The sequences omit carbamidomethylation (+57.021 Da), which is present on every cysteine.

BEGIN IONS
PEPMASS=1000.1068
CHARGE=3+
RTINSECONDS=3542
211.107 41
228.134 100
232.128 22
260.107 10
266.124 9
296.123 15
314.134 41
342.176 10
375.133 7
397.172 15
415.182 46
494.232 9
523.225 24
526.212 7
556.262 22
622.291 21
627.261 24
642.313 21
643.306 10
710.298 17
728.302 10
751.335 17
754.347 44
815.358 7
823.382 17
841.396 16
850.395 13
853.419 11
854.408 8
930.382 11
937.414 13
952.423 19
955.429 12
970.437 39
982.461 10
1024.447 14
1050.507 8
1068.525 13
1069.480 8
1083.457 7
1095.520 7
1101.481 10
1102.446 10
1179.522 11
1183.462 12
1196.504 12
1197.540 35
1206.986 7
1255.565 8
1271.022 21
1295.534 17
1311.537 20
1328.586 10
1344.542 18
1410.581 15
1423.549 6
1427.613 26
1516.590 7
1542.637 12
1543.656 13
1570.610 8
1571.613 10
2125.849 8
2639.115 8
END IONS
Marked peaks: y3 at 232.128, y7 at 754.347, y8 at 853.419, y9 at 982.461, y11 at 1255.565, y13 at 1427.613, y14 at 1542.637, b2 at 228.134, b6 at 642.313, b9 at 955.429, b10 at 1068.525, b11 at 1197.540, b12 at 1328.586, b23 at 2639.115, y4-H2O at 342.176, y13-NH3 at 1410.581, b2-NH3 at 211.107, b9-H2O at 937.414, b10-H2O at 1050.507, b23-NH3++ at 1311.537, PTD-H2O internal at 296.123, PTD internal at 314.134, MQD internal at 375.133, PTDT internal at 415.182, EVHQ internal at 494.232, HQEQ internal at 523.225, PDTLE internal at 556.262, PTDTPD internal at 627.261
Sequence: VQPTDTPDTLEMQDGDCLEVHQEQVGG 99%
Molecular formula: C122H192N34O50S2; Calculated mass: 2997.2968 Da; Bond coverage: 14 of 26; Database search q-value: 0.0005; Organism: Sordaria macrospora; Residues whose order the peaks leave open: V1-Q2, P3-T6, P7-T9, G15-D16, C17-L18, H21-E23, V25-G27

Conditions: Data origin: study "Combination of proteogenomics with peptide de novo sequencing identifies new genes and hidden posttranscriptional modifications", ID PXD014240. The analysed material came from Sordaria macrospora. Conditions of this sample: strain: R19027 (wild type); genotype: wild type; genome: PRJNA391581; material: mycelium; time: 7 days; medium: BMM liquid medium; method: trypsin digestion, pH 8. Digestion: trypsin.